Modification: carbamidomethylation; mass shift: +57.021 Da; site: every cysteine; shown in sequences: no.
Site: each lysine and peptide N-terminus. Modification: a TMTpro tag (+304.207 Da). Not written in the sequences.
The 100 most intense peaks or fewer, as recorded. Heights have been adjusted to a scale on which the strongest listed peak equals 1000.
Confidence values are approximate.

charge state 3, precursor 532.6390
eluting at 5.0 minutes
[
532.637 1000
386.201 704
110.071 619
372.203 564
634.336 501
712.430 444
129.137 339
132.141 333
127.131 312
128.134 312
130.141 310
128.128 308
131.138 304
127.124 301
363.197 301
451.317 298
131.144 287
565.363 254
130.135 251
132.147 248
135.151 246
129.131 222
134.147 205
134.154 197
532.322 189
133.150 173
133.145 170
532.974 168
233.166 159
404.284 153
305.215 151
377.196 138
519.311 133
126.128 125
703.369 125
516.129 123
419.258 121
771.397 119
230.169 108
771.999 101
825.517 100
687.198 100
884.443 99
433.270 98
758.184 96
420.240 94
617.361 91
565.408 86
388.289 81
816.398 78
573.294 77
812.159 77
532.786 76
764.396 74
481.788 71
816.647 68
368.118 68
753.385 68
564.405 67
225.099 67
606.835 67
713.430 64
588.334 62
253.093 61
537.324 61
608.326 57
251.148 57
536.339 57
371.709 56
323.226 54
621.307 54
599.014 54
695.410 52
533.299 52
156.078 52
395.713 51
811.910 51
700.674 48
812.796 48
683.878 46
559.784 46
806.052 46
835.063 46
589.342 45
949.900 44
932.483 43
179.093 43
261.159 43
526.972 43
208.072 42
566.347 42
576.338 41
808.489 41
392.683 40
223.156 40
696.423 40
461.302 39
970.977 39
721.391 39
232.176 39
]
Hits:
- VDN[Deamidated]HLFNK, 99%
Modifications: deamidation on N3 | Mass error: -0.8 ppm | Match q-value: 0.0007 | Neutral mass: 1594.895 Da
Fragment ions: 451.317 = y1+ | 565.363 = y2+ | 712.430 = y3+ | 825.517 = y4+ | 481.788 = y5++ | 404.284 = b1+ | 519.311 = b2+ | 634.336 = b3+ | 771.397 = b4+ | 386.201 = b4++ | 573.294 = b7++ | 695.410 = y3-NH3+ | 808.489 = y4-NH3+ | 753.385 = b4-H2O+ | 377.196 = b4-H2O++ | 532.637 = prec+++ | 223.156 = int. HL-CO | 225.099 = int. N[Deamidated]H-CO | 233.166 = int. LF-CO | 251.148 = int. HL | 253.093 = int. N[Deamidated]H | 261.159 = int. LF | 368.118 = int. DN[Deamidated]H | 110.071 = immonium H | 305.215 = whole tag | 126.128 = reporter ion | 127.124 = reporter ion | 127.131 = reporter ion | 128.128 = reporter ion | 128.134 = reporter ion | 129.131 = reporter ion | 129.137 = reporter ion | 130.135 = reporter ion | 130.141 = reporter ion | 131.138 = reporter ion | 131.144 = reporter ion | 132.141 = reporter ion | 132.147 = reporter ion | 133.145 = reporter ion | 133.150 = reporter ion | 134.147 = reporter ion | 134.154 = reporter ion | 135.151 = reporter ion | 532.974 = prec+++ isotope | 713.430 = y3+ isotope

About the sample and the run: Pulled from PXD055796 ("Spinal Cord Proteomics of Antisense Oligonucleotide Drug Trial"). The sample originates from Homo sapiens. Experimental condition: run type: fraction series; material: spinal cord tissue; extract: high-pH reversed-phase peptide fraction; fraction: 86. Proteolytic enzyme: trypsin. The peptide ions were fragmented by HCD; the mass spectrometer was Orbitrap Astral.